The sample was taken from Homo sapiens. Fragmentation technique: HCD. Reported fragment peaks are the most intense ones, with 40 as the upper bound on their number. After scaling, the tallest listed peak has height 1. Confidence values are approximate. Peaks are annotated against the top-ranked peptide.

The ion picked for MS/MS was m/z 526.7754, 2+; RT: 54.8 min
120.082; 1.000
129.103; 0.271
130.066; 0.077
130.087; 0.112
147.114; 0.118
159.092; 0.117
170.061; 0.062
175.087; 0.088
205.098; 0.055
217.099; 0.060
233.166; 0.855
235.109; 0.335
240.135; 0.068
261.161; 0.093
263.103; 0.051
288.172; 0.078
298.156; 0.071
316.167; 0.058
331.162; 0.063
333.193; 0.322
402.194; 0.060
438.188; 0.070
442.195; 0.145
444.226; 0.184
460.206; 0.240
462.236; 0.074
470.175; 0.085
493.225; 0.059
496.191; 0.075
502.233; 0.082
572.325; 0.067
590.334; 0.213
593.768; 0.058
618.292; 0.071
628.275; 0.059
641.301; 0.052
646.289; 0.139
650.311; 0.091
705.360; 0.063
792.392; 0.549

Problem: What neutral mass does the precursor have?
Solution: The calculation (m/z − 1.00728) × 2 returns 1051.536 Da.

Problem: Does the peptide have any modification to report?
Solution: The answer is no.

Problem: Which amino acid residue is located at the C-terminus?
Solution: K, lysine.

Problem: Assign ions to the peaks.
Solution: 147.114 = y1, 333.193 = y2, 462.236 = y3, 590.334 = y4, 705.360 = y5, 792.392 = y6, 261.161 = b2, 129.103 = y1-H2O, 130.087 = y1-NH3, 316.167 = y2-NH3, 444.226 = y3-H2O, 572.325 = y4-H2O, 233.166 = a2, 331.162 = int SDK, 460.206 = int SDKE, 120.082 = F immonium, 159.092 = W immonium

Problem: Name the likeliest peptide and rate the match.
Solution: FISDKEWK (99%)

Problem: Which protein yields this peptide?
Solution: Thioredoxin-related transmembrane protein 1 (TMX1, Q9H3N1), residues 126 to 133.

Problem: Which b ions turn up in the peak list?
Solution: b2.

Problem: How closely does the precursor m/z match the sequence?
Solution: The m/z should be 526.7742 in theory, so the error is +2.3 ppm.

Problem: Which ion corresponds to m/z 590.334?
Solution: Ion y4 is the peak at m/z 590.334: the last 4 residues (KEWK), charge 1+.